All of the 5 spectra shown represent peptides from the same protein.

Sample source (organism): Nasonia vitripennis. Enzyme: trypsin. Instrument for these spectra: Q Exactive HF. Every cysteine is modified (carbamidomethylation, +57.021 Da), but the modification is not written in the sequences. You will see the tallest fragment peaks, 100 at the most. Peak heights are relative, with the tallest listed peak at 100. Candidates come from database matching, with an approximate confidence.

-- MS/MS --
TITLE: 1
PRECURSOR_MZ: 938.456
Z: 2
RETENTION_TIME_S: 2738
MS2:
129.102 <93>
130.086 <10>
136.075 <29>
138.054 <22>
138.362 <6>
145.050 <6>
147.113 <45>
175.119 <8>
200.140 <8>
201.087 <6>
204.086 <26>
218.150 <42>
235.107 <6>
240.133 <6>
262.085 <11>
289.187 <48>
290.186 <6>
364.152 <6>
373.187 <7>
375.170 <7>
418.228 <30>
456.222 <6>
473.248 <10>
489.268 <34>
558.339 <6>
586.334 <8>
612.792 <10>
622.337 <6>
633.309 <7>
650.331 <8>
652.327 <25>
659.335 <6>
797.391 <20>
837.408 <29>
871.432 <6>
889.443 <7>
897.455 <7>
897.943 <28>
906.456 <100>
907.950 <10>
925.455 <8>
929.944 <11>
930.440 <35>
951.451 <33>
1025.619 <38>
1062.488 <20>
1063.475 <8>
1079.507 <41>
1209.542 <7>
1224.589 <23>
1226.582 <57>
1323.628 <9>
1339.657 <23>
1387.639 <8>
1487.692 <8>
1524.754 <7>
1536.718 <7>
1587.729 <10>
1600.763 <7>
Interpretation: KFNM[+15.9949]LFQNGQYAEAAK, confident, 99%
Peak assignments: 147.113 -> y1 +K, 218.150 -> y2 +A, 289.187 -> y3 +A, 418.228 -> y4 +E, 489.268 -> y5 +A, 652.327 -> y6 +Y, 837.408 -> y8 +GQ, 951.451 -> y9 +N, 1079.507 -> y10 +Q, 1226.582 -> y11 +F, 1339.657 -> y12 +L, 1600.763 -> y14 +NM[+15.9949], 650.331 -> b5, 797.391 -> b6 +F, 925.455 -> b7 +Q, 1224.589 -> b10 +NGQ, 612.792 -> b10^2, 1387.639 -> b11 +Y, 1587.729 -> b13 +AE, 129.102 -> y1-H2O, 130.086 -> y1-NH3, 200.140 -> y2-H2O, 1062.488 -> y10-NH3, 1209.542 -> y11-NH3, 373.187 -> b3-NH3, 473.248 -> b4-CH4SO, 586.334 -> b5-CH4SO, 633.309 -> b5-NH3, 622.337 -> a5, 906.456 -> prec-CH4SO^2, 929.944 -> prec-NH3^2, 201.087 -> int. AE, 235.107 -> int. YA, 262.085 -> int. NM[+15.9949], 364.152 -> int. YAE, 375.170 -> int. NM[+15.9949]L, 136.075 -> immonium Y

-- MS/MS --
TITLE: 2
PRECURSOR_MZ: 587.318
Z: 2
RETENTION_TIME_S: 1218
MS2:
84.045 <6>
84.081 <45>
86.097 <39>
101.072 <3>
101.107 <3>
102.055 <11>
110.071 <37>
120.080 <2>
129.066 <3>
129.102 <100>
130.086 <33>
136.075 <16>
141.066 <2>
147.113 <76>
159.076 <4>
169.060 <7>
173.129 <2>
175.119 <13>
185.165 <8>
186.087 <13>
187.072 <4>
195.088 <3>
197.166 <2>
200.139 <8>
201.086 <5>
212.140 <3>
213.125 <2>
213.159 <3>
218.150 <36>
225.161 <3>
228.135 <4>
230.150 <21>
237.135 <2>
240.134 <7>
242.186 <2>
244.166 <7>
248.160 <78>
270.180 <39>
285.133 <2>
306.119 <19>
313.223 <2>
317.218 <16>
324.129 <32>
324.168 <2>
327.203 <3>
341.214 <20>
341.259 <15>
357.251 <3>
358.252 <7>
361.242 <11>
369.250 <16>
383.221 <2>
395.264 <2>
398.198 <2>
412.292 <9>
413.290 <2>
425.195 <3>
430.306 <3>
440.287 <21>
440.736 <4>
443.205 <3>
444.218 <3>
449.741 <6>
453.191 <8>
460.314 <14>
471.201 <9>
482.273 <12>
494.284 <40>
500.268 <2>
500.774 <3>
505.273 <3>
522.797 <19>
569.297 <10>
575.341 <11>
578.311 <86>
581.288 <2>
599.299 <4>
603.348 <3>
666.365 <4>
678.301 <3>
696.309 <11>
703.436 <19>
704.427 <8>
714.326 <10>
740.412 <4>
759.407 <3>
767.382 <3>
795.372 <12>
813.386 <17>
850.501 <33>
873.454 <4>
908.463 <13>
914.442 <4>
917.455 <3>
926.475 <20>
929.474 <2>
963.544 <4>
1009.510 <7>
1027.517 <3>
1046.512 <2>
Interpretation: EGHFKDVITK, confident, 99%
Peak assignments: 147.113 -> y1 +K, 248.160 -> y2 +T, 361.242 -> y3 +I, 460.314 -> y4 +V, 575.341 -> y5 +D, 703.436 -> y6 +K, 850.501 -> y7 +F, 494.284 -> y8^2 +H, 522.797 -> y9^2 +G, 187.072 -> b2 +EG, 324.129 -> b3 +H, 471.201 -> b4 +F, 599.299 -> b5 +K, 714.326 -> b6 +D, 813.386 -> b7 +V, 926.475 -> b8 +I, 1027.517 -> b9 +T, 129.102 -> y1-H2O, 130.086 -> y1-NH3, 230.150 -> y2-H2O, 169.060 -> b2-H2O, 306.119 -> b3-H2O, 453.191 -> b4-H2O, 581.288 -> b5-H2O, 696.309 -> b6-H2O, 795.372 -> b7-H2O, 398.198 -> b7-H2O^2, 908.463 -> b8-H2O, 1009.510 -> b9-H2O, 102.055 -> a1, 159.076 -> a2, 443.205 -> a4, 578.311 -> prec-H2O^2, 185.165 -> int. VI-CO, 195.088 -> int. GH, 213.159 -> int. VI, 285.133 -> int. HF, 84.045 -> immonium E-H2O, 84.081 -> immonium K-NH3, 86.097 -> immonium L/I, 101.107 -> immonium K, 110.071 -> immonium H, 120.080 -> immonium F

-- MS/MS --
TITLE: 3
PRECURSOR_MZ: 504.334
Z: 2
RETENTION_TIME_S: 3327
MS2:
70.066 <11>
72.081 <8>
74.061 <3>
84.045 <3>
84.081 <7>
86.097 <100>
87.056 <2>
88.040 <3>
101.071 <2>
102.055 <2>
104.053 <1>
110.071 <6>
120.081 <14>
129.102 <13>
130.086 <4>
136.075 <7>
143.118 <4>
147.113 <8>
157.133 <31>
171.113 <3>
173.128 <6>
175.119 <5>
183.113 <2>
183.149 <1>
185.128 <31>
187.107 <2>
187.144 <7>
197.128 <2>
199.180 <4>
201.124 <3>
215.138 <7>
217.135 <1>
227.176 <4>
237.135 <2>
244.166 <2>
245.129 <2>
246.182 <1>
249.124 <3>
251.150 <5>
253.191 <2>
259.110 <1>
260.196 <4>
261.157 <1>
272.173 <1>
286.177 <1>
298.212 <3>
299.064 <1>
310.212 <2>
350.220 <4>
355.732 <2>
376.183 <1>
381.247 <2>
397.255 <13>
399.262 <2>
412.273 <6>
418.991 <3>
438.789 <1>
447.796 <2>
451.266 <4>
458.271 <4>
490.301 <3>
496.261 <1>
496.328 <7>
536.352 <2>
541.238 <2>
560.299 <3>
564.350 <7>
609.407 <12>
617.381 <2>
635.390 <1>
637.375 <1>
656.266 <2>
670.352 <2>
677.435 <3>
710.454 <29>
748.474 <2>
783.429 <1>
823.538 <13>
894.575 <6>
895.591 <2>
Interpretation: LAITLVHLK, confident, 99%
Peak assignments: 147.113 -> y1 +K, 260.196 -> y2 +L, 397.255 -> y3 +H, 496.328 -> y4 +V, 609.407 -> y5 +L, 710.454 -> y6 +T, 355.732 -> y6^2, 823.538 -> y7 +I, 412.273 -> y7^2, 894.575 -> y8 +A, 447.796 -> y8^2, 185.128 -> b2 +LA, 298.212 -> b3 +I, 399.262 -> b4 +T, 748.474 -> b7 +LVH, 129.102 -> y1-H2O, 130.086 -> y1-NH3, 438.789 -> y8-H2O^2, 381.247 -> b4-H2O, 157.133 -> a2, 187.144 -> int. IT-CO, 197.128 -> int. IT-H2O, 215.138 -> int. IT, 237.135 -> int. VH, 251.150 -> int. HL, 286.177 -> int. AIT, 350.220 -> int. LVH, 451.266 -> int. TLVH, 72.081 -> immonium V, 74.061 -> immonium T, 84.081 -> immonium K-NH3, 86.097 -> immonium L/I, 110.071 -> immonium H

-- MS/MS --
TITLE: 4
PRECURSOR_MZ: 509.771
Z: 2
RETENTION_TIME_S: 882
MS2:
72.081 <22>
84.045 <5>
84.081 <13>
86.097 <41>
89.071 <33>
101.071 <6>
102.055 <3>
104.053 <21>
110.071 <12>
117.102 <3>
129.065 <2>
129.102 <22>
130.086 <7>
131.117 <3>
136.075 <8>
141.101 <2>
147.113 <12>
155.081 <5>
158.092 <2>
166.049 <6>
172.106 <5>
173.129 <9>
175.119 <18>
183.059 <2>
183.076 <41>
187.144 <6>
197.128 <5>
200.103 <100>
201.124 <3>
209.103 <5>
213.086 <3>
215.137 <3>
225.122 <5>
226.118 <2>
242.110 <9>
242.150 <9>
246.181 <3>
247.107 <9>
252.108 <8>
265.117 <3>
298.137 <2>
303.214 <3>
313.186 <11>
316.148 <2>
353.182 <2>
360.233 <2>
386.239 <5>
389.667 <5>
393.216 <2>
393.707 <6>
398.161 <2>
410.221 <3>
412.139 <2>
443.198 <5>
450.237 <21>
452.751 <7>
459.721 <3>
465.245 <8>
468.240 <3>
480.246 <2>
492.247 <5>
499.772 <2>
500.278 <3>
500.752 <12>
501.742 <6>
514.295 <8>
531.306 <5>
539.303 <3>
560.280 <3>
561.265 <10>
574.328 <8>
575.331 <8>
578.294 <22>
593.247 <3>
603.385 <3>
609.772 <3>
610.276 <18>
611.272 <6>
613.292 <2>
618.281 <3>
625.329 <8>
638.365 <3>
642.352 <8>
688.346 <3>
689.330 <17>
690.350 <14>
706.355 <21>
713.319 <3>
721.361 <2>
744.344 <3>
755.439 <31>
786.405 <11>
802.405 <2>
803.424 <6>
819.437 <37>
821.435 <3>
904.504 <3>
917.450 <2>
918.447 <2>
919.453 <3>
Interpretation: AQLQQGM[+15.9949]VK, confident, 99%
Peak assignments: 147.113 -> y1 +K, 246.181 -> y2 +V, 393.216 -> y3 +M[+15.9949], 450.237 -> y4 +G, 578.294 -> y5 +Q, 706.355 -> y6 +Q, 819.437 -> y7 +L, 410.221 -> y7^2, 200.103 -> b2 +AQ, 313.186 -> b3 +L, 129.102 -> y1-H2O, 130.086 -> y1-NH3, 386.239 -> y4-CH4SO, 514.295 -> y5-CH4SO, 561.265 -> y5-NH3, 642.352 -> y6-CH4SO, 689.330 -> y6-NH3, 755.439 -> y7-CH4SO, 802.405 -> y7-NH3, 183.076 -> b2-NH3, 172.106 -> a2, 242.150 -> int. QL, 72.081 -> immonium V, 84.045 -> immonium Q-NH3, 84.081 -> immonium K-NH3, 86.097 -> immonium L/I, 101.071 -> immonium Q, 104.053 -> immonium M
Likely co-fragmented peptide: NHCVVMPDANKNK (3+, m/z 509.58): 252.108 -> b2, 412.139 -> b3, 574.328 -> y5, 610.276 -> b5, 786.405 -> y7, 917.450 -> y8

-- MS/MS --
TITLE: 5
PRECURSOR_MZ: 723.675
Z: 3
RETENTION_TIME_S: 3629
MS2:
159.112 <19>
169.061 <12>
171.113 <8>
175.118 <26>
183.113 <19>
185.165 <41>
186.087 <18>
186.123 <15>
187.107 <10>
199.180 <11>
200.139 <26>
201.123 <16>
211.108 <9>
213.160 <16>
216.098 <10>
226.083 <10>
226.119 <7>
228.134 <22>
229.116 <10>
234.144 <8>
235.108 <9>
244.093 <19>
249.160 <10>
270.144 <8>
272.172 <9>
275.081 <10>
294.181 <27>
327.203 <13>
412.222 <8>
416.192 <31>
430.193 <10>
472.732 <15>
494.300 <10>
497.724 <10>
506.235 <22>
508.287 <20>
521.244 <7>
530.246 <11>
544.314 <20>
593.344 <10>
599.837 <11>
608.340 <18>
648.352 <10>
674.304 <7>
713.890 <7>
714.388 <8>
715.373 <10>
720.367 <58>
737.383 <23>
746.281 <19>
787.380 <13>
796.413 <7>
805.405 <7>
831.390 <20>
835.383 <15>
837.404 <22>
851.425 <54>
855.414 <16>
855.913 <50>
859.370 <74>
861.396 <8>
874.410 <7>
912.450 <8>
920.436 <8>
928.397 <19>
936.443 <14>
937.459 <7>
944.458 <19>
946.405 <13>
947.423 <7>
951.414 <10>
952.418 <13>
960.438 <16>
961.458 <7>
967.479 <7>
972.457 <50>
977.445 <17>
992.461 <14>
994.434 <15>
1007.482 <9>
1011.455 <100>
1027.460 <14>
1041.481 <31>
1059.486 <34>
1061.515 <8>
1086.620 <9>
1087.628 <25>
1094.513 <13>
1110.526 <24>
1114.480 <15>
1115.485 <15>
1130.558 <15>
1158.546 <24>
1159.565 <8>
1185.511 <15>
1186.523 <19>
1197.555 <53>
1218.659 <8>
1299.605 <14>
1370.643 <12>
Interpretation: GQCDRELISVCNENSLFK, confident, 99%
Peak assignments: 294.181 -> y2 +FK, 494.300 -> y4 +SL, 608.340 -> y5 +N, 737.383 -> y6 +E, 851.425 -> y7 +N, 1011.455 -> y8 +C, 506.235 -> y8^2, 1110.526 -> y9 +V, 1197.555 -> y10 +S, 912.450 -> y15^2, 992.461 -> y16^2 +C, 186.087 -> b2 +GQ, 746.281 -> b6, 859.370 -> b7 +L, 430.193 -> b7^2, 972.457 -> b8 +I, 1059.486 -> b9 +S, 530.246 -> b9^2, 1158.546 -> b10 +V, 994.434 -> y8-NH3, 497.724 -> y8-NH3^2, 169.061 -> b2-NH3, 1041.481 -> b9-H2O, 521.244 -> b9-H2O^2, 944.458 -> a8, 1130.558 -> a10, 159.112 -> int. SV-CO, 183.113 -> int. IS-H2O, 187.107 -> int. SV, 201.123 -> int. IS, 216.098 -> int. NE-CO, 226.083 -> int. NE-H2O, 244.093 -> int. NE, 275.081 -> int. CN

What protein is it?
Clathrin heavy chain (100114717, A0A7M7LK07).